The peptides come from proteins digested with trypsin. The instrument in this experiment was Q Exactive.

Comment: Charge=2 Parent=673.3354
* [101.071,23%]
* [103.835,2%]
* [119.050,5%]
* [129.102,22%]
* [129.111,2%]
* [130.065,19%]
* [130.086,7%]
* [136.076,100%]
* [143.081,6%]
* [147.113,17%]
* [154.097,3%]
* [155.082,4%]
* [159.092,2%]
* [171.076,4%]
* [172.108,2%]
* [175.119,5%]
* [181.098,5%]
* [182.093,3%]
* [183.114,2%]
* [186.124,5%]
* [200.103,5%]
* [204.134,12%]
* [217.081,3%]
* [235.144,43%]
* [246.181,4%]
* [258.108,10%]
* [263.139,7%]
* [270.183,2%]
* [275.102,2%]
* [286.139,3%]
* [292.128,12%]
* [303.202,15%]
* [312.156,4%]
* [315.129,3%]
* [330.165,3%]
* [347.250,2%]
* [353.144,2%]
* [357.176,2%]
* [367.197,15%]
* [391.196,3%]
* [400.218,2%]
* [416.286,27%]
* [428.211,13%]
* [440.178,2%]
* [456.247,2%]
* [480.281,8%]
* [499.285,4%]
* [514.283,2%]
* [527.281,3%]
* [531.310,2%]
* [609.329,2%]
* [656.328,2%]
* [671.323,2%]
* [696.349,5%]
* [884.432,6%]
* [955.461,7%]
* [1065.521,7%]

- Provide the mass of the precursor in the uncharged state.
  1344.656 Da, which is the difference m/z − 1.00728 multiplied by 2.

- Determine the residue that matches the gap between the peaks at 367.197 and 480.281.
  Observed difference: 113.084. Matching residue: leucine or isoleucine (L/I). Residue mass: 113.084.

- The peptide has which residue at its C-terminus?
  It is lysine (K).

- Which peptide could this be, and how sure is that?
  1. VYQASTSELYGK - 99%

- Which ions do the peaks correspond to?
  y1 147.11, y2 204.13, y3 367.20, y4 480.28, y5 609.33, y6 696.35, y8 884.43, b2 263.14, b3 391.20, y1-H2O 129.10, y1-NH3 130.09, y2-H2O 186.12, y10-H2O 1065.52, a2 235.14, internal-QA-CO 172.11, internal-QA 200.10, internal-SE 217.08, internal-YQ 292.13, internal-SEL-H2O 312.16, internal-SEL 330.17, imm Q 101.07, imm Y 136.08